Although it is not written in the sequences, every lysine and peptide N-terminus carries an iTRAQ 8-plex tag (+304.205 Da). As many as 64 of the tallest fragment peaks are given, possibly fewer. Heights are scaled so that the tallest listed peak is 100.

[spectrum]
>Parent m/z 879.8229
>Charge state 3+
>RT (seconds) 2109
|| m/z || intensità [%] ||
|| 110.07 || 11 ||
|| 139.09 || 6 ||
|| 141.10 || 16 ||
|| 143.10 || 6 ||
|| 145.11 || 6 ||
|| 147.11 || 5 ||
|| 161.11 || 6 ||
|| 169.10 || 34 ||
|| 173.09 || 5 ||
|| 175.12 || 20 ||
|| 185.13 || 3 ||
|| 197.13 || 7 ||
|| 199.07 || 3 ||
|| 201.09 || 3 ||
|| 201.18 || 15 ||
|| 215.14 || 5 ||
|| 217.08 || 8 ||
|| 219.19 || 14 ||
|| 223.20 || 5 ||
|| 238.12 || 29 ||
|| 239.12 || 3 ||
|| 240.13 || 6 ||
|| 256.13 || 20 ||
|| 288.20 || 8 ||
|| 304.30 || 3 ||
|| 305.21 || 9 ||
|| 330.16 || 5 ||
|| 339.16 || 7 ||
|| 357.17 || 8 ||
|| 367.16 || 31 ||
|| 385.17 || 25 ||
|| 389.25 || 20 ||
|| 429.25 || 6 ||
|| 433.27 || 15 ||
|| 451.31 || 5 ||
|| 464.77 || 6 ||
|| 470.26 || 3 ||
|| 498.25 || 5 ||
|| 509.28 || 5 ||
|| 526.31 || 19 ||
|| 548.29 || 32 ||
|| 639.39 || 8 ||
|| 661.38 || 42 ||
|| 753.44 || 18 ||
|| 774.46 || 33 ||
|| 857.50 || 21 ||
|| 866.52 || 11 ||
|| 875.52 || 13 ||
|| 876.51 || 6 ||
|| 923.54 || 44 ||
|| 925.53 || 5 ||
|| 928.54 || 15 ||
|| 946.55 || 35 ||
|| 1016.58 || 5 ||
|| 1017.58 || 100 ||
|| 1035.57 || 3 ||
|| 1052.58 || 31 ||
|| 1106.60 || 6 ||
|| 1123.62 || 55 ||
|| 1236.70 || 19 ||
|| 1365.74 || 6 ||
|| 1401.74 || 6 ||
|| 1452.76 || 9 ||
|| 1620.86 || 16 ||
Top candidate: QDLLTAAPASEIAEGLNLHTIR - 99%
Molecular formula: C108[13C]7H193N32[15N]O37
Theoretical neutral mass: 2636.4440 Da
Matched intensity: 83%
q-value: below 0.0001
Species: Acanthochromis polyacanthus
Precursor neutral mass: 2636.447 Da
Order not shown by the fragments: P8-A9
Peaks accounted for: {"y1": 175.12, "y2": 288.20, "y3": 389.25, "y4": 526.31, "y5": 639.39, "y6": 753.44, "y7": 866.52, "y8": 923.54, "y9": 1052.58, "y10": 1123.62, "y11": 1236.70, "y12": 1365.74, "y13": 1452.76, "y15": 1620.86, "b1": 433.27, "b2": 548.29, "b3": 661.38, "b4": 774.46, "b5": 875.52, "b6": 946.55, "b7": 1017.58, "b11": 1401.74, "y4-17": 509.28, "y9-17": 1035.57, "y10-17": 1106.60, "b5-18": 857.50, "b6-18": 928.54, "internal AP-28": 141.10, "internal AP": 169.10, "internal TA": 173.09, "internal IA": 185.13, "internal LT-18": 197.13, "internal SE-18": 199.07, "internal AE": 201.09, "internal LT": 215.14, "internal SE": 217.08, "internal PAS-18": 238.12, "internal AAP": 240.13, "internal PAS": 256.13, "internal SEI": 330.16, "internal PASE": 385.17, "internal PASEI": 498.25, "Imm-H": 110.07}

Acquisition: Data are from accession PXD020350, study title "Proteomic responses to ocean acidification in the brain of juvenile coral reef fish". Taxonomy: Acanthochromis polyacanthus. Sample details: material: whole brain; time: juvenile, 5 weeks old; extract: protein, tryptic peptides, SCX fractionated; mixed channels: control and elevated CO2 (short-term, long-term, inter-generational) for sensitive and tolerant parental phenotypes. The peptides come from proteins digested with trypsin. Measured on Q Exactive HF.